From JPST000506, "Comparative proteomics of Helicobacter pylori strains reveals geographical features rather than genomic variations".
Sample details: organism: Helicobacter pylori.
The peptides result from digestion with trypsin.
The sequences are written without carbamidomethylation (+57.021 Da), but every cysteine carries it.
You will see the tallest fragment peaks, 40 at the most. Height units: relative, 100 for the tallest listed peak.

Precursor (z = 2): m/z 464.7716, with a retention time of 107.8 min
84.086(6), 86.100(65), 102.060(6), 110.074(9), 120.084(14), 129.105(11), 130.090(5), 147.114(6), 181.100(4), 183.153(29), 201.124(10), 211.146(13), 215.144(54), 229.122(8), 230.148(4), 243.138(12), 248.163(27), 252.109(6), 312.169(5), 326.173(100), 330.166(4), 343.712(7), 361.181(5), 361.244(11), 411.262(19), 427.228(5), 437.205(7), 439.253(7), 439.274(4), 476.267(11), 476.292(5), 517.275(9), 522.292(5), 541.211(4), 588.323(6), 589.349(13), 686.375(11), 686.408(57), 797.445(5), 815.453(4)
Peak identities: y1 at 147.11, y2-H2O at 230.15, b2 at 243.14, y2 at 248.16, internal PLD at 326.17, internal DIT at 330.17, y6^2 at 343.71, y3 at 361.24, internal PLDI at 439.25, y4 at 476.27, y5 at 589.35, y6 at 686.41, y7-H2O at 797.45, y7 at 815.45
Best candidate: IEPLDITK
Confidence: near certain, 99%
Formula: C42H73N9O14; Theoretical neutral mass: 927.5277 Da; Error: +1.0 ppm; Intensity explained: 45%; Bond coverage: 7 of 7; Protein: Ribonucleoside-diphosphate reductase subunit alpha (nrdA, P55982); Position in protein: 11-18; Measured neutral mass: 927.529 Da; Order taken from the database: none